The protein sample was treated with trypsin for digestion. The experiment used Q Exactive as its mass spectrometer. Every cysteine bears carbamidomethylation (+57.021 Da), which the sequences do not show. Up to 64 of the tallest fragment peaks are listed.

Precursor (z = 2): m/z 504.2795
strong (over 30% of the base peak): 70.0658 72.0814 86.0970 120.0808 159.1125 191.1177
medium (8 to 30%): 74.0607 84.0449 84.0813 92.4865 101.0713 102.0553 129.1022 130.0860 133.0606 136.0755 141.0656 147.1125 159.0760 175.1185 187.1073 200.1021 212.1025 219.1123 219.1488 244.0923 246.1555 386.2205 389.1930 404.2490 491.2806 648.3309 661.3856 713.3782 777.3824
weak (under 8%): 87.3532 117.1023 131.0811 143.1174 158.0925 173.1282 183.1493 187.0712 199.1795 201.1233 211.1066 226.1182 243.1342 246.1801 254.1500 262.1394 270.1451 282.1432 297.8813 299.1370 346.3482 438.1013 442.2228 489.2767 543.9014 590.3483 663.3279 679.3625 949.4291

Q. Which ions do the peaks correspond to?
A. 147.1125 y1, 246.1801 y2, 404.2490 y4, 491.2806 y5, 590.3483 y6, 661.3856 y7, 219.1123 b2, 129.1022 y1-H2O, 130.0860 y1-NH3, 386.2205 y8-H2O++, 191.1177 a2, 72.0814 imm. V, 84.0449 imm. Q-NH3, 84.0813 imm. K-NH3, 101.0713 imm. Q, 120.0808 imm. F

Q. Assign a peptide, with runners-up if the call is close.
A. {"FAQAVSSAVK": "very strong, 99%"}

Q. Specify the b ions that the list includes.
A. b2.

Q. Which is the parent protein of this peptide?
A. Cordon-bleu WH2 repeat protein like 1 (COBLL1, A0A671XJD6), residues 963 to 972.